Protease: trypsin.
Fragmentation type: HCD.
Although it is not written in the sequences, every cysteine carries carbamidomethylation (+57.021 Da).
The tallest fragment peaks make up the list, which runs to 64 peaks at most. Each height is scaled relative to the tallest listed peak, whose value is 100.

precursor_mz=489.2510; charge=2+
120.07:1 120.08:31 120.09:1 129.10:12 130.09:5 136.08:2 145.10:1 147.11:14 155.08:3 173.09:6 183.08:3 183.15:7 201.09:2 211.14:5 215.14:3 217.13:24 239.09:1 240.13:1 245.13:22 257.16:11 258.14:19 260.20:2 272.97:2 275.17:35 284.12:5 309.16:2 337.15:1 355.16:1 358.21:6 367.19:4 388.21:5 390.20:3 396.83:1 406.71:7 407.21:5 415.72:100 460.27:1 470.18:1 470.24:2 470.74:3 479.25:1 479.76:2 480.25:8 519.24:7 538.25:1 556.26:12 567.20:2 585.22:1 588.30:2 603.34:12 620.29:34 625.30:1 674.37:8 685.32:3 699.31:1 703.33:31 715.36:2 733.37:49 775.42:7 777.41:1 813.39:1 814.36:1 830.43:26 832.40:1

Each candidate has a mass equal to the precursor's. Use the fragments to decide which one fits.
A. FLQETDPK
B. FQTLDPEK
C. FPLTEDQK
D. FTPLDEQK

C fits best. Matched b and y ions: 3 for A, 3 for B, 13 for C and 6 for D.

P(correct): 99%
Fragment matches: y7++ (415.72), y6 (733.37), y2 (275.17), y5 (620.29), b6 (703.33), immonium F (120.08), y7 (830.43), a2 (217.13), b2 (245.13), y2-NH3 (258.14), y1 (147.11), int(PLTED) (556.26), y1-H2O (129.10), y2-H2O (257.16), parent-H2O++ (480.25), int(PL-CO) (183.15), y4 (519.24), y7-H2O++ (406.71), b3 (358.21), int(PL) (211.14), y7-NH3++ (407.21), y1-NH3 (130.09), y6++ (367.19), y3 (390.20), b6-H2O (685.32), int(LT) (215.14), b5 (588.30), y6-H2O (715.36), b7-NH3 (814.36)